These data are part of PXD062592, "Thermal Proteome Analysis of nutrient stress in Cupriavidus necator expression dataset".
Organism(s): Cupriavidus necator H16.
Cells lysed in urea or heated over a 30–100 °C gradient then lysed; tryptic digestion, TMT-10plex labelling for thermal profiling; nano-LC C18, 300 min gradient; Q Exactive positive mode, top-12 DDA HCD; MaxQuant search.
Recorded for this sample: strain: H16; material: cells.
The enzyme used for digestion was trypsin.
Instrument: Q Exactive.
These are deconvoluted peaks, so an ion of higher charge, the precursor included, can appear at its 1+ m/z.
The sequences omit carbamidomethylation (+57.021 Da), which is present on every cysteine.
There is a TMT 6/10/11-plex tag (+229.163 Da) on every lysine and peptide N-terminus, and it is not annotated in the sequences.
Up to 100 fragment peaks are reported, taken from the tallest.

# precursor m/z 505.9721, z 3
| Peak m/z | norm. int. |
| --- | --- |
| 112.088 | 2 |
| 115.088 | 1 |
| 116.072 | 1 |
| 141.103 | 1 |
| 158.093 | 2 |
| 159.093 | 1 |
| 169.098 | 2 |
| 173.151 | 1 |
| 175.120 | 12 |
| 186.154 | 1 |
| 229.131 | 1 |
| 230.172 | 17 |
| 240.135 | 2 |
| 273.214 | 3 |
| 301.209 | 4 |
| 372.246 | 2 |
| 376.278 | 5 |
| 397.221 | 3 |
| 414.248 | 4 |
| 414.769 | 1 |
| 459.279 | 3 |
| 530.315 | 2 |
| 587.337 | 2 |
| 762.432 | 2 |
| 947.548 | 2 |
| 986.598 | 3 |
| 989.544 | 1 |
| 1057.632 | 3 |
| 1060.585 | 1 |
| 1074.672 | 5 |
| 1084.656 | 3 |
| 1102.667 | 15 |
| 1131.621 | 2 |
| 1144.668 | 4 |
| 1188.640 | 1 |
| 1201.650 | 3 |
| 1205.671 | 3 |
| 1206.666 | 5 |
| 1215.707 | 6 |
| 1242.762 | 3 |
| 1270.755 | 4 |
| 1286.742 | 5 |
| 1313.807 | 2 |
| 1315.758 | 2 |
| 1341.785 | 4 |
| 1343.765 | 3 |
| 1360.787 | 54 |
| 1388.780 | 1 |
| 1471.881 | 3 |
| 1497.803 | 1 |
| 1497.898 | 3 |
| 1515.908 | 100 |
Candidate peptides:
* AASAGTGKPAAR (99%)
Mods: only the fixed ones
Chemical formula: C59[13C]8H116N18[15N]2O19
Calculated monoisotopic mass: 1514.8935 Da
Precursor mass error: +0.7 ppm
Share of listed intensity explained: 67%
Backbone bonds with an ion: 9 of 11
Organism: Cupriavidus necator
Measured neutral mass: 1514.894 Da
Residues the ladder does not order: G7-K8, P9-A10
Peaks accounted for: 1515.908: precursor; 230.172: intact tag; 1102.667: b8; 175.120: y1; 1215.707: y11; 1074.672: a8; 1144.668: y10; 414.248: y4; 301.209: b1; 1270.755: b10; 1341.785: b11; 1084.656: b8-18; 1057.632: y9; 459.279: b3; 986.598: y8; 397.221: y4-17; 273.214: a1; 1242.762: a10; 587.337: b5; 372.246: b2; 112.088: imm R-17; 158.093: y1-17; 530.315: b4; 1313.807: a11; 240.135: int PAA; 229.131: y2-17; 414.769: y6^2+